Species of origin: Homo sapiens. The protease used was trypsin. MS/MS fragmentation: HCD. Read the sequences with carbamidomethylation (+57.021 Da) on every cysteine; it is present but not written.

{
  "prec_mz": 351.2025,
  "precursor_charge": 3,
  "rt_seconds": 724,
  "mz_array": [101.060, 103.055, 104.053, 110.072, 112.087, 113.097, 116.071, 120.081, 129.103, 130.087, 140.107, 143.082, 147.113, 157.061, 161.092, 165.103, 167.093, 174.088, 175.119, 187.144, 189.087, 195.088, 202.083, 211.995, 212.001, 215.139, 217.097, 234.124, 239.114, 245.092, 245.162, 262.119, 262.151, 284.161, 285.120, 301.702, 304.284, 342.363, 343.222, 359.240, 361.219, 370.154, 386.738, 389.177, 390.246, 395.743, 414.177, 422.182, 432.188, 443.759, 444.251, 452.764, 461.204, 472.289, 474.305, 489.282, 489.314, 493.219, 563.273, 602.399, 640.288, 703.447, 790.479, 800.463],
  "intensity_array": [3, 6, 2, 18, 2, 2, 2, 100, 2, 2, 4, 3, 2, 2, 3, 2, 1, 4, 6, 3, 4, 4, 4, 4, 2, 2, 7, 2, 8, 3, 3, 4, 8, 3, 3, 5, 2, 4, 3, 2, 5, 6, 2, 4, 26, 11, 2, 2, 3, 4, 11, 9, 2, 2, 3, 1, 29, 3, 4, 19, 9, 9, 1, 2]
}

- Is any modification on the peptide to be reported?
  None to report.

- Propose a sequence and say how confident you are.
  FNSTLVSRK - 99%

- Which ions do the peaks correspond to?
  112.087 -> Imm-R-NH3, 120.081 -> Imm-F, 129.103 -> y1-H2O, 130.087 -> y1-NH3, 147.113 -> y1, 161.092 -> int ST-CO, 174.088 -> int NS-CO, 187.144 -> int TL-CO, 189.087 -> int ST, 202.083 -> int NS, 215.139 -> int TL, 234.124 -> a2, 245.092 -> b2-NH3, 245.162 -> y4++, 262.119 -> b2, 301.702 -> y5++, 343.222 -> y6-H2O++, 386.738 -> y7-H2O++, 390.246 -> y3, 395.743 -> y7++, 432.188 -> b4-H2O, 443.759 -> y8-H2O++, 444.251 -> y8-NH3++, 452.764 -> y8++, 472.289 -> y4-NH3, 489.314 -> y4, 602.399 -> y5, 703.447 -> y6, 790.479 -> y7

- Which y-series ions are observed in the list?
  y1, y3, y4, y5, y6, y7 and y8.